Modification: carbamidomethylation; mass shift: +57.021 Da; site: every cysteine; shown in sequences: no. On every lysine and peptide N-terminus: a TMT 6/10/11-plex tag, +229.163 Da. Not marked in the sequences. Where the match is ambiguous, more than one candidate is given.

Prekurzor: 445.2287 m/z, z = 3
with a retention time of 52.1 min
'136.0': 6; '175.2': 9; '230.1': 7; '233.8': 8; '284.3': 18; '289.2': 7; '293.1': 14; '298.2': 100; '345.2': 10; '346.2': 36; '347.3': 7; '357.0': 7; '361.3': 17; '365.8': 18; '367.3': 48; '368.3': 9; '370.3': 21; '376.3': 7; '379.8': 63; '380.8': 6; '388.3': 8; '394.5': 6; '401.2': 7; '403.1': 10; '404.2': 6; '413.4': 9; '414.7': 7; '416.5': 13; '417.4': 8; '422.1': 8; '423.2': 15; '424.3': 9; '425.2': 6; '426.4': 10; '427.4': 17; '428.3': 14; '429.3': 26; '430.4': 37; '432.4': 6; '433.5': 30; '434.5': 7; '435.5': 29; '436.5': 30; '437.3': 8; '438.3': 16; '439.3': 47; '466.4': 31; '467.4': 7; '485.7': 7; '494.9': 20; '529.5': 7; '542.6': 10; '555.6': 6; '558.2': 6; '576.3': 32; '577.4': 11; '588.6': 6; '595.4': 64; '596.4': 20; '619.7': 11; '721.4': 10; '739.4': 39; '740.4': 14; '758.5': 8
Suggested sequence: HVEYETGNR, 99%
Formula: C54[13C]4H89N16[15N]O19
Monoisotopic mass: 1332.6625 Da
Bonds covered: 7 of 8
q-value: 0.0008
Precursor neutral mass: 1332.664 Da
Cleavage: one end was not made by the enzyme
Order taken from the database: E5-T6
Fragment ions:
mz,ion
136.0,imm(Y)
175.2,y1
233.8,b2++
289.2,y2
298.2,b3++
346.2,y3
361.3,y6-H2O++
367.3,b1
368.3,b1 13C
370.3,y6++
379.8,b4++
438.3,a2
439.3,p-H2O+++
466.4,b2
467.4,b2 13C
494.9,b6++
576.3,y5
595.4,b3
596.4,b3 13C
721.4,y6-H2O
739.4,y6
740.4,y6 13C
758.5,b4

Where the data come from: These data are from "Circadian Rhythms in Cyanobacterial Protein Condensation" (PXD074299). Sample from Synechococcus elongatus PCC 7942 = FACHB-805. The study asks how the circadian clock controls glycogen metabolism in the cyanobacterium Synechococcus elongatus PCC 7942, focusing on rhythmic condensation of glycogen synthase GlgA. Cells collected at dawn and dusk were separated into insoluble pellet and soluble supernatant fractions, and their proteomes were compared by TMT-labelled quantitative proteomics. Sample details: strain: PCC 7942; time: dawn; extract: soluble supernatant fraction. The digest was prepared with trypsin. Fragmentation by CID; spectra measured on Orbitrap Fusion Lumos. Fragment tolerance: 0.5 m/z.